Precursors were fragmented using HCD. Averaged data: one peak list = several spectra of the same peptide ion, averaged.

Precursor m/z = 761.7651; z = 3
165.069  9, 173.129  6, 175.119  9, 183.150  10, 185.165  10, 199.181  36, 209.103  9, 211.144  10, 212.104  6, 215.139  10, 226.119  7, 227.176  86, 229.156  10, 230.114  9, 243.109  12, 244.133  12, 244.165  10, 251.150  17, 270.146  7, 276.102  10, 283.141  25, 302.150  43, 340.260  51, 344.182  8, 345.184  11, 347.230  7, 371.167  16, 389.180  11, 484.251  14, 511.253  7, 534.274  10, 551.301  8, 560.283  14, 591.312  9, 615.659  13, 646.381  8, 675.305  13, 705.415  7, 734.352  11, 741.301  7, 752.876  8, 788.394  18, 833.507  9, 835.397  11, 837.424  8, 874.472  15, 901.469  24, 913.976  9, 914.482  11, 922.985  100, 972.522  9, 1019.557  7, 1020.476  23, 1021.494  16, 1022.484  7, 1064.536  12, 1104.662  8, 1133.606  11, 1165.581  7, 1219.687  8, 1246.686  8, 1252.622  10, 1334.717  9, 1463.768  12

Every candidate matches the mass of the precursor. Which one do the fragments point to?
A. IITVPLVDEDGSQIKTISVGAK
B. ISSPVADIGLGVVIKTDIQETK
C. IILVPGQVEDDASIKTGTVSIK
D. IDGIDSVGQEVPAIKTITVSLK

Answer: C
Compare the matched b and y ions: 1 for A, 1 for B, 11 for C and 1 for D.

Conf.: firm, 99%
Peaks accounted for:
199.181: a2
215.139: y4-NH3++
227.176: b2
283.141: internal-PGQ
340.260: b3
347.230: y3
511.253: internal-PGQVE
705.415: y7
833.507: y8
837.424: y16-NH3++
913.976: y18-H2O++
914.482: y18-NH3++
922.985: y18++
972.522: y19++
1104.662: y11
1219.687: y12
1334.717: y13
1463.768: y14